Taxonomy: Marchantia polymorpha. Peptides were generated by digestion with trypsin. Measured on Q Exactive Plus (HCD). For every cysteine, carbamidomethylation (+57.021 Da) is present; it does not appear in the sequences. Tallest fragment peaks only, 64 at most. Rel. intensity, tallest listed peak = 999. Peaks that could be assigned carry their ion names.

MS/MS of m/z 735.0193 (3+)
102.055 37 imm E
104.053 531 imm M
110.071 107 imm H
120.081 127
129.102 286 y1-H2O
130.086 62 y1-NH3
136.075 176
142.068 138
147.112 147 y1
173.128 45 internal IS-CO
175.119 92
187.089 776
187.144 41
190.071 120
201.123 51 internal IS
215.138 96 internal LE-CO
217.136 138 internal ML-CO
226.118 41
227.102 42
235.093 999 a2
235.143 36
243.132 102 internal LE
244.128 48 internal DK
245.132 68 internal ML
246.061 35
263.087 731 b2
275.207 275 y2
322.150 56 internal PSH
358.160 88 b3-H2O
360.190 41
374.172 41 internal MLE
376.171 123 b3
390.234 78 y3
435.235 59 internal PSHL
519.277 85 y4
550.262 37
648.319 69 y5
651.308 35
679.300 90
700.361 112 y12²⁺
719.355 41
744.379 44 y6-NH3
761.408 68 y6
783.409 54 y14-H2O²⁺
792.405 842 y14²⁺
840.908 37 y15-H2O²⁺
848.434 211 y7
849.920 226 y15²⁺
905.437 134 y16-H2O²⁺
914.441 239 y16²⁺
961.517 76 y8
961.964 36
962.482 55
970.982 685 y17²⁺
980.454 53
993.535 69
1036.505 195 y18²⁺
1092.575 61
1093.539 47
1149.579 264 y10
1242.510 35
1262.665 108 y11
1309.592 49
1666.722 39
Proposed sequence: MMLEDPSHLGMISLEEDKK
Confidence: 99%
PTMs: none; Elemental formula: C93H155N23O32S3; Error: -0.5 ppm; Matched intensity: 77%; Bonds covered: 16 of 18; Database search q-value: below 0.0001; Neutral mass: 2202.036 Da; Residues the ladder does not order: P6-S7, G10-M11